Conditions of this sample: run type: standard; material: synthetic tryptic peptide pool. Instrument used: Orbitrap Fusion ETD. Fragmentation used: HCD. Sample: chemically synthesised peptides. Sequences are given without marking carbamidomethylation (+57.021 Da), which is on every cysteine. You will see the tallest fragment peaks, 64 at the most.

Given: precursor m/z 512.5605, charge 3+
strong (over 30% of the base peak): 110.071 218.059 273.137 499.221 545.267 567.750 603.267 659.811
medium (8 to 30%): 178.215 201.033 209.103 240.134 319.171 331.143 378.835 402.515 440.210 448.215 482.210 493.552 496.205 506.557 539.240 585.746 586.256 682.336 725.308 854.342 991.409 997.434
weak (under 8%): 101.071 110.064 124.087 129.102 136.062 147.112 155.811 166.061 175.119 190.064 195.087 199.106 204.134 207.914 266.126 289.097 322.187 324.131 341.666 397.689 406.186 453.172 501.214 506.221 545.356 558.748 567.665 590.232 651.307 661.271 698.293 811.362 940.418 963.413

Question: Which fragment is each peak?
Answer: 175.119 [y1 +R] | 319.171 [y3 +GS] | 448.215 [y4 +E] | 545.267 [y5 +P] | 273.137 [y5^2] | 341.666 [y6^2 +H] | 811.362 [y7 +E] | 406.186 [y7^2] | 940.418 [y8 +E] | 997.434 [y9 +G] | 499.221 [y9^2] | 567.750 [y10^2 +H] | 603.267 [y11^2 +A] | 402.515 [y11^3] | 659.811 [y12^2 +L] | 440.210 [y12^3] | 493.552 [y13^3 +C] | 218.059 [b2 +GC] | 331.143 [b3 +L] | 539.240 [b5 +AH] | 725.308 [b7 +GE] | 854.342 [b8 +E] | 991.409 [b9 +H] | 496.205 [b9^2] | 558.748 [y10-H2O^2] | 190.064 [a2] | 963.413 [a9] | 506.557 [p-H2O^3] | 195.087 [int. HG] | 209.103 [int. AH] | 266.126 [int. AHG] | 322.187 [int. LAH] | 324.131 [int. HGE] | 453.172 [int. HGEE] | 110.071 [imm. H]

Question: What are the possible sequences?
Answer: GCLAHGEEHPEGSR
P(correct): 99%